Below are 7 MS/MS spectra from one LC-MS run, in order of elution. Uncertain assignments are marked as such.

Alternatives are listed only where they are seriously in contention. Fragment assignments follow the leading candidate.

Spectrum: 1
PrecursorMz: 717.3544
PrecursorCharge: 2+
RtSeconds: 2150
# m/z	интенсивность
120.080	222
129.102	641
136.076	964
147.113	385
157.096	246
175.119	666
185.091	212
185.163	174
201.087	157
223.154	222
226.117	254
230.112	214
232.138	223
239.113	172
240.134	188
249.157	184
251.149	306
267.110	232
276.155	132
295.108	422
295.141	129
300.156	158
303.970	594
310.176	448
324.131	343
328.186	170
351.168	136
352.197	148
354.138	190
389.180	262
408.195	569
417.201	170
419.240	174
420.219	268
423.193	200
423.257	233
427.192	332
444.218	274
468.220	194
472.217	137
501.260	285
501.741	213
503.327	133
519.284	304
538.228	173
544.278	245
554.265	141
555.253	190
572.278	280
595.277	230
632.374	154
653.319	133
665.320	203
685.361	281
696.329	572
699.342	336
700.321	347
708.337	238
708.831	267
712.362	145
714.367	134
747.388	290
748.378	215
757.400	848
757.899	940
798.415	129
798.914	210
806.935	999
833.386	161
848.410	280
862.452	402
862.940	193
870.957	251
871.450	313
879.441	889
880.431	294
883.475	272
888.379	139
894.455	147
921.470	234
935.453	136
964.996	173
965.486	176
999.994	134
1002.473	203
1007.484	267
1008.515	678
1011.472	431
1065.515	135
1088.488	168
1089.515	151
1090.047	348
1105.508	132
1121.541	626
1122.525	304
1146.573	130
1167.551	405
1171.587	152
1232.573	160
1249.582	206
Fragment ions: {"175.119": "y1+ +R", "420.219": "y4+ +SGT", "519.284": "y5+ +V", "632.374": "y6+ +I", "747.388": "y7+ +D", "894.455": "y8+ +F", "1008.515": "y9+ +N", "1065.515": "y10+ +G", "240.134": "b2+ +Q(-17.03)K", "653.319": "y12-NH3++", "351.168": "b3-H2O+", "408.195": "b4-H2O+", "708.337": "p-H2O++", "708.831": "p-NH3++", "120.080": "immonium F"}
Ranking:
1. Q(-17.03)KEGNFDIVSGTR (60%)
2. QKEGN(-17.03)FDIVSGTR (10%)
3. SPQNQYPAELMR (5%)

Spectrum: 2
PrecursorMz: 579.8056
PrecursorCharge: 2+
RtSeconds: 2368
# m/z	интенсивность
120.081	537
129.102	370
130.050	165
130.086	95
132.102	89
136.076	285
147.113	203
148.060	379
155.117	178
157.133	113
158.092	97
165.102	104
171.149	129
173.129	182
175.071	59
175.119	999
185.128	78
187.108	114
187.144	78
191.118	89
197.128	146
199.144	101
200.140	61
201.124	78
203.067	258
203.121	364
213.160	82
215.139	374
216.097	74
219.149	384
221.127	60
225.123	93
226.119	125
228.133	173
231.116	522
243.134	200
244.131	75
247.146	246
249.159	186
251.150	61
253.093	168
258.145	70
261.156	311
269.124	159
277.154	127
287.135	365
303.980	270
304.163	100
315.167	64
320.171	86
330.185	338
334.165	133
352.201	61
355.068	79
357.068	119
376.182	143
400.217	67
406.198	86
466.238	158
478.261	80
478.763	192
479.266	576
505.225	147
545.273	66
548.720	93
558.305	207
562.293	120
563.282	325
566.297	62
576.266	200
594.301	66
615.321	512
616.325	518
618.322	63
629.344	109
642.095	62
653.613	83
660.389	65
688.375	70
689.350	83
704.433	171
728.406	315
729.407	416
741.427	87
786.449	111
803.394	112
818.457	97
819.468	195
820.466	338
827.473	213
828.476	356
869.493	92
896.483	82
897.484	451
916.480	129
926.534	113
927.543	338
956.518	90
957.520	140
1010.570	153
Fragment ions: {"147.113": "y1+ +K", "261.156": "y2+ +N", "376.182": "y3+ +N(+0.98)", "505.225": "y4+ +E", "576.266": "y5+ +A", "689.350": "y6+ +L", "803.394": "y7+ +N", "916.480": "y8+ +L", "243.134": "b2+ +EL", "129.102": "y1-H2O+", "130.086": "y1-NH3+", "244.131": "y2-NH3+", "225.123": "b2-H2O+", "215.139": "a2+"}
Ranking:
1. ELLNLAEN(+0.98)NK (85%)
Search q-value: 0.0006
Protein: Deoxyribonuclease TATDN1 (TATDN1, Q6P1N9)
Organism: Homo sapiens
Order not fixed by the main ion series: E1-L2

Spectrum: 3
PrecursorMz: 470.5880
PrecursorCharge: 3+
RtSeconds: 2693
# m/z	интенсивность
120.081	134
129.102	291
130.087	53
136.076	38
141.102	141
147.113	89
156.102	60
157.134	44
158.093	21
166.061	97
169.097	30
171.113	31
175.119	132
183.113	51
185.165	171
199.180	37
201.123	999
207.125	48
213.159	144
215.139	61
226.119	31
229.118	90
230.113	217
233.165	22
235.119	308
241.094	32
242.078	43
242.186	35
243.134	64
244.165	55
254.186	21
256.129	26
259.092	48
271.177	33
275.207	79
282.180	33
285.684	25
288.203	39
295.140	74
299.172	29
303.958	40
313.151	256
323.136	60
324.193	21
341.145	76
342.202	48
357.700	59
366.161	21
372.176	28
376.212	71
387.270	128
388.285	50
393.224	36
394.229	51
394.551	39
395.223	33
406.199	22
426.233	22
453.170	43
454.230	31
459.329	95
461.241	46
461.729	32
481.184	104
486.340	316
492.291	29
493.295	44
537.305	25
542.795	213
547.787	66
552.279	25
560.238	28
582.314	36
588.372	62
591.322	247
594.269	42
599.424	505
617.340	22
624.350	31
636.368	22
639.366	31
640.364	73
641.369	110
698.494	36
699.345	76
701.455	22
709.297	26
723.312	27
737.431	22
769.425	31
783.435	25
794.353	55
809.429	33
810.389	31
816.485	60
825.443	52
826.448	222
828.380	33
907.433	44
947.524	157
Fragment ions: {"147.113": "y1+ +K", "275.207": "y2+ +K", "459.329": "y4+ +AL", "588.372": "y5+ +E", "701.455": "y6+ +I", "816.485": "y7+ +D", "947.524": "y8+ +M", "542.795": "y9++ +H", "591.322": "y10++ +P", "394.551": "y10+++", "229.118": "b2+ +DI", "594.269": "b5+ +PHM", "709.297": "b6+ +D", "129.102": "y1-H2O+", "130.087": "y1-NH3+", "285.684": "y5-H2O++", "582.314": "y10-H2O++", "201.123": "a2+", "366.161": "int PHM", "481.184": "int PHMD", "723.312": "int PHMDIE"}
Ranking:
1. DIPHMDIEALKK (99%)
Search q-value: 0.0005
Protein: Large ribosomal subunit protein uL1 (RPL10A, P62906)
Organism: Homo sapiens
Order not fixed by the main ion series: D1-I2, A9-L10

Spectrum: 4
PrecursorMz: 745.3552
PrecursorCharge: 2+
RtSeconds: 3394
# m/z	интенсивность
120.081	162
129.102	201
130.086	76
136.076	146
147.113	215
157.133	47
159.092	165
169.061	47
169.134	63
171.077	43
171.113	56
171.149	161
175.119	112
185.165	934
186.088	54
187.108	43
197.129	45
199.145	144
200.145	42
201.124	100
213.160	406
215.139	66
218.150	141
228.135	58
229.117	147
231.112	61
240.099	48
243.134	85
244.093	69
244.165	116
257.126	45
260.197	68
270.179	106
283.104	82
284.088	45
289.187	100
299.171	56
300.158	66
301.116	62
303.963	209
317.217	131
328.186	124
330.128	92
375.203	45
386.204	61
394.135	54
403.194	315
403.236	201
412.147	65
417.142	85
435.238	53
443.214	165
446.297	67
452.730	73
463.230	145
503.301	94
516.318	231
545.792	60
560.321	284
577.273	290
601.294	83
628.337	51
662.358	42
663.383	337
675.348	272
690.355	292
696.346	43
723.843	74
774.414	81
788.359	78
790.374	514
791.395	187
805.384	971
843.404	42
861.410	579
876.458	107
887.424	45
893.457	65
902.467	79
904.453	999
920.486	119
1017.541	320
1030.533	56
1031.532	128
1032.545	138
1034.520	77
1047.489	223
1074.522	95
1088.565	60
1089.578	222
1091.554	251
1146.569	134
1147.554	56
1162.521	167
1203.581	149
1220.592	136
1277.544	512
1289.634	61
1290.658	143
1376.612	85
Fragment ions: {"147.113": "y1+ +K", "260.197": "y2+ +L", "317.217": "y3+ +G", "503.301": "y4+ +W", "560.321": "y5+ +G", "675.348": "y6+ +D", "790.374": "y7+ +N(+0.98)", "861.410": "y8+ +A", "1047.489": "y9+ +W", "1162.521": "y10+ +D", "1277.544": "y11+ +D", "1376.612": "y12+ +V", "213.160": "b2+ +IV", "328.186": "b3+ +D", "443.214": "b4+ +D", "129.102": "y1-H2O+", "130.086": "y1-NH3+", "843.404": "y8-H2O+", "185.165": "a2+", "330.128": "int VDD", "417.142": "int DDW", "159.092": "immonium W"}
Ranking:
1. IVDDWAN(+0.98)DGWGLK (99%)
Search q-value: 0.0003
Protein: Calnexin (CANX, P27824)
Organism: Homo sapiens
Order not fixed by the main ion series: none

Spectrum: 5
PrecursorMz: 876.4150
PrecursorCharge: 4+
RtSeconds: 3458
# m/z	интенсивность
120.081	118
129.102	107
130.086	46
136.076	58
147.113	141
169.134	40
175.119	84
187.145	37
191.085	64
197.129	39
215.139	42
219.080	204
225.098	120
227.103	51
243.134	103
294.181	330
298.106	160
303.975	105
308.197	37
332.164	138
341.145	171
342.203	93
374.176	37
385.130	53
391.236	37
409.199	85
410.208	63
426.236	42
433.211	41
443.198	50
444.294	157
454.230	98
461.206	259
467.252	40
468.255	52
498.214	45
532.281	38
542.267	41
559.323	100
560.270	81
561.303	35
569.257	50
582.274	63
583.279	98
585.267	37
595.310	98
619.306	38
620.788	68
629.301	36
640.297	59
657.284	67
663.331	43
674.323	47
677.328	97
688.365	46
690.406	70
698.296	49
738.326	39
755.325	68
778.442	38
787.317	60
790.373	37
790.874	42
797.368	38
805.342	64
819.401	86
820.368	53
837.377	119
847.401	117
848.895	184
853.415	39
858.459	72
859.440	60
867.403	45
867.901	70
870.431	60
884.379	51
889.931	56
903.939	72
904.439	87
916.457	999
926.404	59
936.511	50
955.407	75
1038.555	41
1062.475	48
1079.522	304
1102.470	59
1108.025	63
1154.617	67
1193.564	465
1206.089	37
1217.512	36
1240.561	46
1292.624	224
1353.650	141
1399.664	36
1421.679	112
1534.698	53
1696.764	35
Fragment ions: {"147.113": "y1+ +K", "298.106": "y2+ +C(+47.98)", "640.297": "y5+ +KDV", "755.325": "y6+ +D", "884.379": "y7+ +E", "955.407": "y8+ +A", "1102.470": "y9+ +F", "1217.512": "y10+ +D", "1696.764": "y15+", "848.895": "y15++", "225.098": "b2+ +SH", "385.130": "b3+ +C(+57.02)", "498.214": "b4+ +I", "569.257": "b5+ +A", "698.296": "b6+ +E", "797.368": "b7+ +V", "926.404": "b8+ +E", "585.267": "b10++ +KD", "1240.561": "b11+ +A", "620.788": "b11++", "1353.650": "b12+ +I", "677.328": "b12++", "790.373": "b14++ +PE", "847.401": "b15++ +N", "903.939": "b16++ +L", "129.102": "y1-H2O+", "130.086": "y1-NH3+", "308.197": "int LPP", "341.145": "int PEN", "454.230": "int IPEN", "595.310": "int PPLTAD", "120.081": "immonium F", "790.874": "b14++ isotope", "904.439": "b16++ isotope"}
Ranking:
1. SHC(+57.02)IAEVEKDAIPENLPPLTADFAEDKDVC(+47.98)K (90%)
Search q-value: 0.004
Protein: Albumin (ALB, P02769)
Organism: Bos taurus
Order not fixed by the main ion series: S1-H2, K9-D10, P13-E14, P17-A21, K27-V29

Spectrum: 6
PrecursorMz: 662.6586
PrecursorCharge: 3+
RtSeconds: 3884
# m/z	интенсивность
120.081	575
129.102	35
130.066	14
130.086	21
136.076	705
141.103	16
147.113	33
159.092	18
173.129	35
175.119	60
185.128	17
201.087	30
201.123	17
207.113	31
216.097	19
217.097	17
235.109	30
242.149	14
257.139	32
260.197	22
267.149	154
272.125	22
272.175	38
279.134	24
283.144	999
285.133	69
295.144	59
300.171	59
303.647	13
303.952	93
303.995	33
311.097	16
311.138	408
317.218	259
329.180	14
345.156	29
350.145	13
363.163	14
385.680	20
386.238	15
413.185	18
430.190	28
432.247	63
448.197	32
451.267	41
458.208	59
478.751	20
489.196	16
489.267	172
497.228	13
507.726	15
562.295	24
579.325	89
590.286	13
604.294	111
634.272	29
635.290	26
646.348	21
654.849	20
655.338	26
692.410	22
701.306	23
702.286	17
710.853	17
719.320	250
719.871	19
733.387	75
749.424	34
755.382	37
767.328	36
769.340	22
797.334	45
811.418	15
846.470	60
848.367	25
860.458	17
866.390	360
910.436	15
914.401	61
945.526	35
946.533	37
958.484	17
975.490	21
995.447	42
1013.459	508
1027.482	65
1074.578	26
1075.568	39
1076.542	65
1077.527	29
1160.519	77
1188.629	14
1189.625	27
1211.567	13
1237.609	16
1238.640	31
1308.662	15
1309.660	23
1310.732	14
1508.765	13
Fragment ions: {"175.119": "y1+ +R", "451.267": "y3+ +YL", "579.325": "y4+ +Q", "692.410": "y5+ +I", "749.424": "y6+ +G", "975.490": "y8+ +N(-17.03)E", "1076.542": "y9+ +T", "1189.625": "y10+ +L", "285.133": "b2+ +HF", "448.197": "b3+ +Y", "634.272": "b4+ +W", "797.334": "b5+ +Y", "910.436": "b6+ +L", "562.295": "y4-NH3+", "860.458": "y7-H2O+", "430.190": "b3-H2O+", "497.228": "b7-H2O++", "257.139": "a2+", "120.081": "immonium F", "136.076": "immonium Y", "159.092": "immonium W"}
Ranking:
1. HFYWYLTN(-17.03)EGIQYLR (75%)

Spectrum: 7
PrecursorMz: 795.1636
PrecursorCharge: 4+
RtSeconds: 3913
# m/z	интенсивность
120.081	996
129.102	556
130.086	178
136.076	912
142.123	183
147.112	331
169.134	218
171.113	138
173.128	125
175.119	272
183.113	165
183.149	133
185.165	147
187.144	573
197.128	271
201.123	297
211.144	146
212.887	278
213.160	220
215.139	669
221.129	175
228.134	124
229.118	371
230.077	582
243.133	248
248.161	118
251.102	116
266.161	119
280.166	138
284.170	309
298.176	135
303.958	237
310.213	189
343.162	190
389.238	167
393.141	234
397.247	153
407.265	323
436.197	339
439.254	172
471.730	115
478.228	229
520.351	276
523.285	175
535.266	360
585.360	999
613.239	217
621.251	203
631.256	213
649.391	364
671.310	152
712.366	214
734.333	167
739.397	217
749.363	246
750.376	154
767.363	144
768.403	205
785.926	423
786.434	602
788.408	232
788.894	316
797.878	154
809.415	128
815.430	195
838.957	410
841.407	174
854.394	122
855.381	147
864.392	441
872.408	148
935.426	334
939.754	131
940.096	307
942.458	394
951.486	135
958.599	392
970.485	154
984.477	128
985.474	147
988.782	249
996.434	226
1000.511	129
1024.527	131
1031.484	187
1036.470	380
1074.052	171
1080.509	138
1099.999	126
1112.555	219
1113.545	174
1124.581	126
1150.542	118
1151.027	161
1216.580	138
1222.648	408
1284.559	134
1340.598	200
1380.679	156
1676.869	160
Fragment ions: {"147.112": "y1+ +K", "284.170": "y2+ +H", "712.366": "y6+", "841.407": "y7+ +E", "942.458": "y8+ +T", "471.730": "y8++", "1112.555": "y10+ +GL", "1676.869": "y16+", "838.957": "y16++", "1024.527": "y19++ +FSH", "1074.052": "y20++ +V", "1222.648": "y23++ +PTV", "815.430": "y23+++", "229.118": "b2+ +LD", "621.251": "b5+ +YN(+0.98)N", "734.333": "b6+ +I", "1031.484": "b9+ +PTV", "129.102": "y1-H2O+", "130.086": "y1-NH3+", "266.161": "y2-H2O+", "1113.545": "b10-NH3+", "201.123": "a2+", "280.166": "int PTV-H2O", "298.176": "int PTV", "343.162": "int N(+0.98)NI", "393.141": "int YN(+0.98)N", "397.247": "int PTVV", "120.081": "immonium F", "136.076": "immonium Y"}
Ranking:
1. LDYN(+0.98)NIPTVVFSHPPIGTVGLTEDEAIHK (55%)
2. LDYNN(+0.98)IPTVVFSHPPIGTVGLTEDEAIHK (35%)
The doubt is over which residue is modified.
Protein: Glutathione reductase, mitochondrial (GSR, P00390)
Organism: Homo sapiens

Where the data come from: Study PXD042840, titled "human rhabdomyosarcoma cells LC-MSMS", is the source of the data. The biological material was derived from Homo sapiens. Conditions of this sample: run type: blank. The digestion used trypsin. Measured on Q Exactive HF (HCD).